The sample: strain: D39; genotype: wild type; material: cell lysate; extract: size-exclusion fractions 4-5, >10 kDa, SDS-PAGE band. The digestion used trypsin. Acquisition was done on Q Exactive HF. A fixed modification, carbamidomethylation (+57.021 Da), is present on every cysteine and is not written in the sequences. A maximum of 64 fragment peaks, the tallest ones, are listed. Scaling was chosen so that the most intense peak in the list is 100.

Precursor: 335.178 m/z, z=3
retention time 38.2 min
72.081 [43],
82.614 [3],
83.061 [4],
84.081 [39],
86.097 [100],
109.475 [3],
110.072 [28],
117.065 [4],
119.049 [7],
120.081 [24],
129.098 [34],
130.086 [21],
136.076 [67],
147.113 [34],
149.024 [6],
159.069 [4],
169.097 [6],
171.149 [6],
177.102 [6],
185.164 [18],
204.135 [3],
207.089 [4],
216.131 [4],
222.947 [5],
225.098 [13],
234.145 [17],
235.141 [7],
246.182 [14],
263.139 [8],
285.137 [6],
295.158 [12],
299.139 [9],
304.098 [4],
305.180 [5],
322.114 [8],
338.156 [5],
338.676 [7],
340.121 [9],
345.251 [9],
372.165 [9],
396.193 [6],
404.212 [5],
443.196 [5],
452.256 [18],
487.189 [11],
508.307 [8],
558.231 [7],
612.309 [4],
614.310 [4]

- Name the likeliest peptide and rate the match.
  LVDSHFASK
Probability correct: 99%
Other candidates: none

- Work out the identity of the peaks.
  72.081 [imm(V)]; 84.081 [imm(K-NH3)]; 86.097 [imm(L/I)]; 110.072 [imm(H)]; 120.081 [imm(F)]; 130.086 [y1-NH3]; 147.113 [y1]; 185.164 [a2]; 207.089 [internal SH-H2O]; 216.131 [y2-H2O]; 225.098 [internal SH]; 234.145 [y2]; 285.137 [internal HF]; 295.158 [y5^2+]; 305.180 [y3]; 338.676 [y6^2+]; 372.165 [internal SHF]; 396.193 [y7^2+]; 452.256 [y4]

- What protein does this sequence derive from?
  Dihydroorotase (pyrC, Q8DPQ5, Streptococcus pneumoniae), residues 386 to 394.

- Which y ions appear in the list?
  y1, y2, y3, y4, y5, y6 and y7.

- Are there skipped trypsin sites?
  Missed sites: 0.